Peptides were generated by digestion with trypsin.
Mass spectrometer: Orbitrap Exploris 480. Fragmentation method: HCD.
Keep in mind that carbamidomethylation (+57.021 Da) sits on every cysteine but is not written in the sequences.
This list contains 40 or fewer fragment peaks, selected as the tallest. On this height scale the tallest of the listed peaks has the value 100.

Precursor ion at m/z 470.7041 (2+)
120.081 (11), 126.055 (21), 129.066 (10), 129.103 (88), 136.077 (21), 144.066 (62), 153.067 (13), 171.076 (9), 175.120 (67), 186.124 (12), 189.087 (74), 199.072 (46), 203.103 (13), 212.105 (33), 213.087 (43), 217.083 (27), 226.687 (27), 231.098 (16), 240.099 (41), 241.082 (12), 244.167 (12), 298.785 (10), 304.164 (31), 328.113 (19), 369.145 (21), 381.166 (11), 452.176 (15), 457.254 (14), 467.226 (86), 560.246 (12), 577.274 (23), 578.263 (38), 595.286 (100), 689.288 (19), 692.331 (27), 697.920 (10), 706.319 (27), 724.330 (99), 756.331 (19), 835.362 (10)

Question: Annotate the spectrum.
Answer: 175.120 -> y1, 304.164 -> y2, 467.226 -> y3, 595.286 -> y4, 724.330 -> y5, 217.083 -> b2, 577.274 -> y4-H2O, 578.263 -> y4-NH3, 706.319 -> y5-H2O, 199.072 -> b2-H2O, 328.113 -> b3-H2O, 189.087 -> a2, 203.103 -> int(TE-CO), 213.087 -> int(TE-H2O), 231.098 -> int(TE), 136.077 -> imm(Y)

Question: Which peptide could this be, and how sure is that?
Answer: DTEQYER (99%)